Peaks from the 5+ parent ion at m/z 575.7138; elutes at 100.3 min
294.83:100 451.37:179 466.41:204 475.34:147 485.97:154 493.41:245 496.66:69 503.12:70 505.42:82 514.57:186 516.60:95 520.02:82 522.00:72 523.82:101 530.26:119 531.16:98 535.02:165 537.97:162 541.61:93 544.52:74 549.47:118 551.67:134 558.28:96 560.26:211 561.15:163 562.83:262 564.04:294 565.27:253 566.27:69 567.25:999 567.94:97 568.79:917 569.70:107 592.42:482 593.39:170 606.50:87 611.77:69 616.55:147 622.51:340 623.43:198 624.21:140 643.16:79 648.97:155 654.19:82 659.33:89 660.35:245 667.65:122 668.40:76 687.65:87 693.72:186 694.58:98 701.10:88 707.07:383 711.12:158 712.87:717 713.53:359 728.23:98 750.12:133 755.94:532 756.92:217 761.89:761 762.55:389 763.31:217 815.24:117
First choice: [TMTpro]-STVFGTLHVAHSSSLDEVDHK[TMTpro], probability 0.95
Modified residues: a TMTpro tag on the N-terminus and a TMTpro tag on K21 | Elemental formula: C114[13C]14H202N30[15N]4O40 | Intensity explained: 26% | Backbone bonds with an ion: 7 of 20 | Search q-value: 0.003 | Protein's organism: Homo sapiens | Precursor neutral mass: 2873.533 Da | Residues the ladder does not order: S1-T2, G5-L7, H8-A10, S12-H20
What each peak is:
294.83 100 unknown
451.37 179 y1+
466.41 204 unknown
475.34 147 b2-H2O+
485.97 154 unknown
493.41 245 b2+
496.66 69 unknown
503.12 70 unknown
505.42 82 unknown
514.57 186 unknown
516.60 95 unknown
520.02 82 unknown
522.00 72 unknown
523.82 101 unknown
530.26 119 unknown
531.16 98 unknown
535.02 165 unknown
537.97 162 unknown
541.61 93 unknown
544.52 74 unknown
549.47 118 unknown
551.67 134 unknown
558.28 96 unknown
560.26 211 unknown
561.15 163 unknown
562.83 262 unknown
564.04 294 unknown
565.27 253 unknown
566.27 69 unknown
567.25 999 unknown
567.94 97 unknown
568.79 917 unknown
569.70 107 unknown
592.42 482 b3+
593.39 170 b3+ isotope
606.50 87 unknown
611.77 69 unknown
616.55 147 unknown
622.51 340 y14+++
623.43 198 unknown
624.21 140 unknown
643.16 79 unknown
648.97 155 unknown
654.19 82 unknown
659.33 89 b10++
660.35 245 unknown
667.65 122 unknown
668.40 76 unknown
687.65 87 unknown
693.72 186 unknown
694.58 98 unknown
701.10 88 unknown
707.07 383 unknown
711.12 158 y10++
712.87 717 y17+++
713.53 359 unknown
728.23 98 b11++
750.12 133 unknown
755.94 532 unknown
756.92 217 unknown
761.89 761 y18+++
762.55 389 unknown
763.31 217 unknown
815.24 117 y12++ or b13++

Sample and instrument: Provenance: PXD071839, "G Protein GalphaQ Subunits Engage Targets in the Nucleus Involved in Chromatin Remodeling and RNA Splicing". Sample from Homo sapiens. Sample conditions: strain: HEK293A; material: cells; extract: streptavidin pulldown of biotinylated proteins; multiplexed conditions: Galphaq(Q209L)-TurboID, Galphaq(wild type)-TurboID, TurboID-CaaX control. Digestion was done with trypsin. How were the spectra acquired? On Orbitrap Fusion, using CID. MS2 resolution: low (0.5 m/z tolerance).